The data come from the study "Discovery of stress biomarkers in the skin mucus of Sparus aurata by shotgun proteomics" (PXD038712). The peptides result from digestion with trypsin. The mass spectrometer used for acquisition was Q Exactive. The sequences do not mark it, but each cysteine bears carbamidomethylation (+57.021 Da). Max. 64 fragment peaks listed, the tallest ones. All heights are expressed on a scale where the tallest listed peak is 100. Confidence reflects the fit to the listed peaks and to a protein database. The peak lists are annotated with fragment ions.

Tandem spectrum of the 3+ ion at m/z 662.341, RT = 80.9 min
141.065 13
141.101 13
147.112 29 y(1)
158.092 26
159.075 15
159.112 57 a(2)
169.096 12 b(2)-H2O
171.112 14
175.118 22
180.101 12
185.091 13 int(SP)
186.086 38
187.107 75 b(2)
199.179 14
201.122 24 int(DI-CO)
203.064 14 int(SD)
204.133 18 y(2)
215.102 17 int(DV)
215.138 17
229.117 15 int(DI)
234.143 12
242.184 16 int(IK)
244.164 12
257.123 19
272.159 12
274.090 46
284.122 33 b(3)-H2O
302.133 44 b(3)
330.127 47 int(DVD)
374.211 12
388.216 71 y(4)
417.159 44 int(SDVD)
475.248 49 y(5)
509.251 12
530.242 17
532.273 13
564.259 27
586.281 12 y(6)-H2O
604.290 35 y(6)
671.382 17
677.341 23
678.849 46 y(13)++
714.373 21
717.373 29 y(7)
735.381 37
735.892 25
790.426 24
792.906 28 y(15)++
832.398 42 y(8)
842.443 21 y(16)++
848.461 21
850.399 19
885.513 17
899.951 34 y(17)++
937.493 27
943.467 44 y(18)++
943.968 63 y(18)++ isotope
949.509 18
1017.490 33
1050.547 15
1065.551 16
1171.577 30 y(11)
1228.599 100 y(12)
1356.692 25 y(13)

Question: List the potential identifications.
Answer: {"VSDVDIKGPEIDIESPSGK": "very high"}

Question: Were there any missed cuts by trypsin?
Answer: Yes: after K7 (1 in all).

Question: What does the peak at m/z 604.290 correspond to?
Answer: The identity of the m/z 604.290 peak is y(6): the last 6 residues (ESPSGK), charge 1+.

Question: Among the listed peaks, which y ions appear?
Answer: y1, y2, y4, y5, y6, y7, y8, y11, y12, y13, y15, y16, y17 and y18.

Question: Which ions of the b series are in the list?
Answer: b2 and b3.